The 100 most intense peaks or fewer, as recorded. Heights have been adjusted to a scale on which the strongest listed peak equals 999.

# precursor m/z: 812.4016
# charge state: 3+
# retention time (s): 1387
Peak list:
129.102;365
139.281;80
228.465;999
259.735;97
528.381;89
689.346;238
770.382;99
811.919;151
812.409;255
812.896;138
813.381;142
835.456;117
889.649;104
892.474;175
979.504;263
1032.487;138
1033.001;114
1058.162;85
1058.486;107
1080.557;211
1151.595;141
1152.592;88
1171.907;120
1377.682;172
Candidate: NEKPTQSVSSPEATSGSTGSVEKK
Posterior probability: 0.90
Calculated monoisotopic mass: 2434.1823 Da; Precursor mass error: +0.3 ppm; Bonds covered: 6 of 23; Source protein: Histone-lysine N-methyltransferase NSD3 (NSD3, Q9BZ95); Species: Homo sapiens; Measured neutral mass: 2434.183 Da; Order taken from the database: N1-S10, P11-E12, S17-K24
Peaks accounted for: [(835.456, "y8"), (892.474, "y9"), (979.504, "y10"), (1080.557, "y11"), (1151.595, "y12"), (1377.682, "y14"), (689.346, "y14^2"), (129.102, "y1-18"), (1152.592, "y12 M+1")]

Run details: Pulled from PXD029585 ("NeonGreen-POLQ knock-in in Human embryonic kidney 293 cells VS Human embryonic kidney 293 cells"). Sample organism: Homo sapiens. The peptides result from digestion with trypsin. How were the spectra acquired? On Orbitrap Exploris 480, using HCD.